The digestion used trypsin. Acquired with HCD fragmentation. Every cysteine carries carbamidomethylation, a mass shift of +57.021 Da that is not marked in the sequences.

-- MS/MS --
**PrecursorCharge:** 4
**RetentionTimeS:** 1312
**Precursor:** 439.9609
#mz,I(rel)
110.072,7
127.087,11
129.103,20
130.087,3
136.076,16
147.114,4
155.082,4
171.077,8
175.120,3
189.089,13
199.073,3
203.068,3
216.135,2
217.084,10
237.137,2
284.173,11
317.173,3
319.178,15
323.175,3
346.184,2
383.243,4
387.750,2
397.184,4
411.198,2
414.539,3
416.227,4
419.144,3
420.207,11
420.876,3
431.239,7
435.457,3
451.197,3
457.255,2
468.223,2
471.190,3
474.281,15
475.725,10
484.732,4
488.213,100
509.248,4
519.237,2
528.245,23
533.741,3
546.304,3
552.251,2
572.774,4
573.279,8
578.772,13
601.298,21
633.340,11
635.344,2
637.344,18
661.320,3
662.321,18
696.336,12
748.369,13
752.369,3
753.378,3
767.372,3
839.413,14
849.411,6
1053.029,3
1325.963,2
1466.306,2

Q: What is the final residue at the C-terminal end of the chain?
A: Lysine, i.e. K.

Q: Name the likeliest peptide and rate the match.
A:
* RDTDITSESDYGNRK | 99%

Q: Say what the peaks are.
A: 488.21: b4, 528.25: y9++, 601.30: b5, 129.10: y1-H2O, 637.34: y5, 136.08: immonium Y, 474.28: y4, 319.18: y5++, 839.41: y7, 578.77: y10++, 189.09: internal-TS, 420.21: y7++, 217.08: internal-DT, 475.73: y8-H2O++, 171.08: internal-TS-H2O, 484.73: y8++, 147.11: y1, 435.46: precursor-H2O++++, 451.20: b8-NH3++, 199.07: internal-DT-H2O, 752.37: y6, 130.09: y1-NH3, 471.19: b4-NH3, 203.07: internal-SD, 419.14: internal-SESD, 411.20: y7-H2O++, 457.26: y4-NH3, 519.24: y9-H2O++

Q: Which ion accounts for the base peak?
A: The annotation at m/z 488.213 is b4, which stands for the first 4 residues (RDTD), charge 1+.

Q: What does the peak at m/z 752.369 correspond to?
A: The ion y6 gives the peak at m/z 752.369; it corresponds to the last 6 residues (DYGNRK), charge 1+.